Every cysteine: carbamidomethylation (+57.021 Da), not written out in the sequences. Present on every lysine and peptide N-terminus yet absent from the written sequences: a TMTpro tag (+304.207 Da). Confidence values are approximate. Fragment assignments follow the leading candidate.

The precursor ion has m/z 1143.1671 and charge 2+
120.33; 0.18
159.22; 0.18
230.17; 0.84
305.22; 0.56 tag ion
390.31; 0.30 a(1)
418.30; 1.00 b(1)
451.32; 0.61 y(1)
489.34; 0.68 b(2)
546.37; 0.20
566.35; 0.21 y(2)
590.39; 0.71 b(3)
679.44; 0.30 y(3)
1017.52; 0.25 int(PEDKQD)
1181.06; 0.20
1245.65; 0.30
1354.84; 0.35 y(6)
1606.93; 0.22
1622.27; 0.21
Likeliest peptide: LATPEDKQDIDK 99%
Elemental formula: C82[13C]21H172N18[15N]6O32
Mass error: +4.4 ppm
Explained intensity: 68%
Cleavages seen: 7 of 11
Protein match: Septin-5 (Septin5, Q9Z2Q6)
Taxon: Mus musculus
Precursor neutral mass: 2284.320 Da
Order taken from the database: P4-D6, K7-D9

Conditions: The biological material was derived from Mus musculus. The sample: material: medial prefrontal cortex. Proteins were cut into peptides with trypsin. MS instrument: Orbitrap Fusion Lumos.